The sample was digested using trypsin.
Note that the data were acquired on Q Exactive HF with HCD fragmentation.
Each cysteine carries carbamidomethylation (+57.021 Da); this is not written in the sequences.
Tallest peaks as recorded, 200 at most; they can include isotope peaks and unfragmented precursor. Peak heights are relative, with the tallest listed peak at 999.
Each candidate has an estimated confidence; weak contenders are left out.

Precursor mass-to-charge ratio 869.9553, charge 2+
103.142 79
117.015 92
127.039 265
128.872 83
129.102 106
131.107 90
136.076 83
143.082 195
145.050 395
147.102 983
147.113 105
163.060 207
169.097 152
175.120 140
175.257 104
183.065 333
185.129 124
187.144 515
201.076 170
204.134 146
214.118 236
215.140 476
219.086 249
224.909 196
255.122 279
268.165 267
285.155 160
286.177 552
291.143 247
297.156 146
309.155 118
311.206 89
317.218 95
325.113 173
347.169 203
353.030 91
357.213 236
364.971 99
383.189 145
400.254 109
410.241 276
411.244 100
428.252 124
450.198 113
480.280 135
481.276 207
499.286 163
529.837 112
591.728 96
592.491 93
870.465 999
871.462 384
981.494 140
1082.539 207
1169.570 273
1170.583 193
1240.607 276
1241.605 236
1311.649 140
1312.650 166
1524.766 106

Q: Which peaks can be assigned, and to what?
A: y1 at 147.11, y3 at 317.22, y4 at 480.28, y9 at 981.49, y10 at 1082.54, y11 at 1169.57, y12 at 1240.61, y13 at 1311.65, y16 at 1524.77, b2 at 215.14, b3 at 286.18, b4 at 357.21, b5 at 428.25, b6 at 499.29, y1-H2O at 129.10, b3-H2O at 268.17, b5-H2O at 410.24, b6-H2O at 481.28, a2 at 187.14, a5 at 400.25, AAA internal at 214.12, AAAA internal at 285.16, ANTY internal at 450.20, Imm-Y at 136.08, b5-H2O M+1 at 411.24, y11 M+1 at 1170.58, y12 M+1 at 1241.61, y13 M+1 at 1312.65

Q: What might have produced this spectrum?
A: TLAAAAASTTNANTYAVK (99%)